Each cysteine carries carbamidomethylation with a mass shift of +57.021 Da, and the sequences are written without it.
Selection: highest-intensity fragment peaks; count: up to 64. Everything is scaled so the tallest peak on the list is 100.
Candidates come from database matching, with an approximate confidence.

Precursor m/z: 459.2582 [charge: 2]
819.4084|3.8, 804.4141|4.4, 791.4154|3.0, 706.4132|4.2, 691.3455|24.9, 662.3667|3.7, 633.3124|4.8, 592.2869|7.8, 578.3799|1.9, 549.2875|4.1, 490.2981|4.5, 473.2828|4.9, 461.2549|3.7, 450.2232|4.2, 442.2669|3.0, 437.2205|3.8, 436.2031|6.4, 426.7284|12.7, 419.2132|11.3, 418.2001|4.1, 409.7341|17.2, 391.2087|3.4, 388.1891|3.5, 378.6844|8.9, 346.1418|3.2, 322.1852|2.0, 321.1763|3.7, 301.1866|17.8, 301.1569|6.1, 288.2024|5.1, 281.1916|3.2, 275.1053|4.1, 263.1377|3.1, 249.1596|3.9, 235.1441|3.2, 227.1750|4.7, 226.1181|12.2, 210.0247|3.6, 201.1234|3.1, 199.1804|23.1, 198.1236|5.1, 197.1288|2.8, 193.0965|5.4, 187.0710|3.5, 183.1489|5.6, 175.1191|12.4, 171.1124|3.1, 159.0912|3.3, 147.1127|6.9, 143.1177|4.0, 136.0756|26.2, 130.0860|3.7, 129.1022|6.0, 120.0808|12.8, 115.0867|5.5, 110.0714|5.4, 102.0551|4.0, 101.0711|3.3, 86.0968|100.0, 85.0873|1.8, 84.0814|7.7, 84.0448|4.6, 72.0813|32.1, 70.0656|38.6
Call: IIDFQPGK
Confidence: 85%
Modifications: none; Theoretical neutral mass: 916.5018 Da; Mass error: +0.0 ppm; Bond coverage: 3 of 7; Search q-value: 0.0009; From protein: 3-hydroxyacyl-[acyl-carrier-protein] dehydratase FabZ (fabZ, P73848); Location: 45-52; Species: Synechocystis sp.; Stretches of unproven order: D3-Q5, P6-G7
Interpreted peaks:
immonium L/I: 86.0968
immonium P: 70.0656
y6: 691.3455
a2: 199.1804
y3: 301.1866
immonium F: 120.0808
int(QP): 226.1181
immonium K-NH3: 84.0814
y1: 147.1127
y1-H2O: 129.1022
int(QP-CO): 198.1236
b2: 227.1750
immonium Q-NH3: 84.0448
y1-NH3: 130.0860
immonium Q: 101.0711

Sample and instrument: The origin of the sample is Synechocystis sp. PCC 6803 substr. GT-S. Experimental condition: treatment: BS3 chemical cross-linking. Protease: trypsin. Data acquired on Q Exactive HF.